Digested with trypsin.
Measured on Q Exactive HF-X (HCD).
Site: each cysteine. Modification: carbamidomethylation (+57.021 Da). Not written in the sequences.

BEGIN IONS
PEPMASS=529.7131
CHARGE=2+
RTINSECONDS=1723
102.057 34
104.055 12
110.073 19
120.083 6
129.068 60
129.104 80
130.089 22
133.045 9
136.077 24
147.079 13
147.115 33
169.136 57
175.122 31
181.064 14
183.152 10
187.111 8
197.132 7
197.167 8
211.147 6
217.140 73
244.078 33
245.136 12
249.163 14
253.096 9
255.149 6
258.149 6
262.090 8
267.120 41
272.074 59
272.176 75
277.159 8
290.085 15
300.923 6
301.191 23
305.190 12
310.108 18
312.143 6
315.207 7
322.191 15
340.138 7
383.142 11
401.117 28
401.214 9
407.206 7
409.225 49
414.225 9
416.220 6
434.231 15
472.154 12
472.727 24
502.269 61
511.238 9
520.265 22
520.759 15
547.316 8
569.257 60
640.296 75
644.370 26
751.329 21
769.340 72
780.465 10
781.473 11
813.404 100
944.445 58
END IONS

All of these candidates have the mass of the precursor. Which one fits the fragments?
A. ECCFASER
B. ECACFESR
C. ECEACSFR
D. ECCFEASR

Pick C, ECEACSFR. The b and y ions that match come to 3 for A, 3 for B, 7 for C and 3 for D.

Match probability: 99%
Explained peaks: 175.12 (y1) | 322.19 (y2) | 409.23 (y3) | 569.26 (y4) | 640.30 (y5) | 769.34 (y6) | 290.09 (b2) | 751.33 (y6-H2O) | 272.07 (b2-H2O) | 401.12 (b3-H2O) | 472.15 (b4-H2O) | 102.06 (a1) | 262.09 (a2) | 120.08 (Imm-F) | 133.05 (Imm-C(cam))